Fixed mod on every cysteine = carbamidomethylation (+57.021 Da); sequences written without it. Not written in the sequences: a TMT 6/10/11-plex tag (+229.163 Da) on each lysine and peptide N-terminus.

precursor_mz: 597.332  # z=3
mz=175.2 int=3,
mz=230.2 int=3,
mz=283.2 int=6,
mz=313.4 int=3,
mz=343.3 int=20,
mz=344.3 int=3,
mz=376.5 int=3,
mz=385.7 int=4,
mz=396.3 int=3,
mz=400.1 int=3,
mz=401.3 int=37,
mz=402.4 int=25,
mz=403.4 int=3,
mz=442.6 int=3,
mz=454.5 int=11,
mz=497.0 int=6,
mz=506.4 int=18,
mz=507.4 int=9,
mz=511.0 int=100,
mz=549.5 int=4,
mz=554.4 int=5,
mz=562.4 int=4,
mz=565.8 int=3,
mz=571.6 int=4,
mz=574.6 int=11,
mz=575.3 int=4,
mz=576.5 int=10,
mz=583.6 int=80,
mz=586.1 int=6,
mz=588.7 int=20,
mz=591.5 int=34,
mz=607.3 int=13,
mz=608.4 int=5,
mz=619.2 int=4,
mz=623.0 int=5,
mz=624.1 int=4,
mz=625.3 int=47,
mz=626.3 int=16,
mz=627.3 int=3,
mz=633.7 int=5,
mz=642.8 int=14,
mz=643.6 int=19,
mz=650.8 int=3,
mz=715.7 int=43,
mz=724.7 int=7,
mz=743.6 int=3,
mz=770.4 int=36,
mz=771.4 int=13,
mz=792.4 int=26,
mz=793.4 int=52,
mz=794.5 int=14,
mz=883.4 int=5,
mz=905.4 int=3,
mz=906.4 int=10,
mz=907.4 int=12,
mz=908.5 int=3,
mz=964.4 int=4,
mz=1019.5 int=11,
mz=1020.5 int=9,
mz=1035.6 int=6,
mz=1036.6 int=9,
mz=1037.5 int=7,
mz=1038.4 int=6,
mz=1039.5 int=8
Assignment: GPGLAPGQIYTYPAR (moderate); GPGLAPGQLYTYPAR (very low)
The I/L forms fit the peaks equally well.
Observed mass: 1788.974 Da
Fragment matches for the leading candidate:
mz=175.2 int=3 y1,
mz=230.2 int=3 ?,
mz=283.2 int=6 ?,
mz=313.4 int=3 ?,
mz=343.3 int=20 y3,
mz=344.3 int=3 ?,
mz=376.5 int=3 ?,
mz=385.7 int=4 ?,
mz=396.3 int=3 ?,
mz=400.1 int=3 ?,
mz=401.3 int=37 ?,
mz=402.4 int=25 ?,
mz=403.4 int=3 ?,
mz=442.6 int=3 ?,
mz=454.5 int=11 b8²⁺,
mz=497.0 int=6 ?,
mz=506.4 int=18 y4 or y8²⁺,
mz=507.4 int=9 ?,
mz=511.0 int=100 b9²⁺,
mz=549.5 int=4 ?,
mz=554.4 int=5 b4,
mz=562.4 int=4 ?,
mz=565.8 int=3 ?,
mz=571.6 int=4 ?,
mz=574.6 int=11 y10-H2O²⁺,
mz=575.3 int=4 ?,
mz=576.5 int=10 ?,
mz=583.6 int=80 y10²⁺ or b10-H2O²⁺,
mz=586.1 int=6 ?,
mz=588.7 int=20 ?,
mz=591.5 int=34 prec-H2O³⁺,
mz=607.3 int=13 y5,
mz=608.4 int=5 y5 13C,
mz=619.2 int=4 ?,
mz=623.0 int=5 ?,
mz=624.1 int=4 ?,
mz=625.3 int=47 b5,
mz=626.3 int=16 b5 13C,
mz=627.3 int=3 ?,
mz=633.7 int=5 ?,
mz=642.8 int=14 b11²⁺,
mz=643.6 int=19 ?,
mz=650.8 int=3 ?,
mz=715.7 int=43 b12-H2O²⁺,
mz=724.7 int=7 ?,
mz=743.6 int=3 ?,
mz=770.4 int=36 y6,
mz=771.4 int=13 y6 13C,
mz=792.4 int=26 ?,
mz=793.4 int=52 ?,
mz=794.5 int=14 ?,
mz=883.4 int=5 y7,
mz=905.4 int=3 ?,
mz=906.4 int=10 ?,
mz=907.4 int=12 b8,
mz=908.5 int=3 b8 13C,
mz=964.4 int=4 ?,
mz=1019.5 int=11 ?,
mz=1020.5 int=9 ?,
mz=1035.6 int=6 ?,
mz=1036.6 int=9 ?,
mz=1037.5 int=7 ?,
mz=1038.4 int=6 ?,
mz=1039.5 int=8 ?

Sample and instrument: This sample is of Mus musculus origin. Enzymatic digestion was performed using trypsin. The data were collected using CID fragmentation. The fragment scans are low resolution (about ±0.5 m/z).